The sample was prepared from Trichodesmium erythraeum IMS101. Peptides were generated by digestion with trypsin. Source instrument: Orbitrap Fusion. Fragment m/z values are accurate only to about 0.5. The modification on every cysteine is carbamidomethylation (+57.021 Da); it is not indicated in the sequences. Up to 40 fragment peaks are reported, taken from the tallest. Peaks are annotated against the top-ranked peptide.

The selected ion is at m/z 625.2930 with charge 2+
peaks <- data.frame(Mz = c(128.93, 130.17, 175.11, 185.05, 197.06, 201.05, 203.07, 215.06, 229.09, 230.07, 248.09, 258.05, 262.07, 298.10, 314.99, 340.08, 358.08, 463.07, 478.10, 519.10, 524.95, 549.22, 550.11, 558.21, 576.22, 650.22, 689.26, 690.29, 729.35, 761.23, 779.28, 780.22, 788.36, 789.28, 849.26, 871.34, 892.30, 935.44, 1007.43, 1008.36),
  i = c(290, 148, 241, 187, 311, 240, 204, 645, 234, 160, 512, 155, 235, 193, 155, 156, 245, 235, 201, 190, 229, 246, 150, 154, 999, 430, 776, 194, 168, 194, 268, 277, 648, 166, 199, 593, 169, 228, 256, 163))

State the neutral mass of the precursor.
A neutral mass of 1248.571 Da follows from (m/z − 1.00728) × 2.

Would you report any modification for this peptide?
No, nothing to report.

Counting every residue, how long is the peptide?
A total of 11 residues.

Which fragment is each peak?
m/z 215.06: a2
m/z 248.09: y2
m/z 650.22: y6
m/z 779.28: y7
m/z 1007.43: y9
m/z 549.22: y5
m/z 358.08: b3
m/z 478.10: y4
m/z 761.23: y7-H2O
m/z 892.30: y8
m/z 1008.36: y9 M+1
m/z 340.08: b3-H2O

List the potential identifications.
#1 ELDLETADDTK (prob. 99%)

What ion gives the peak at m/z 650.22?
At m/z 650.22: y6, corresponding to the last 6 residues (TADDTK), charge 1+.

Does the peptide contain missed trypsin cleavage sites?
None present.

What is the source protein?
ORC1/DEAH AAA+ ATPase domain-containing protein (Tery_1783, Q114N2), residues 628 to 638.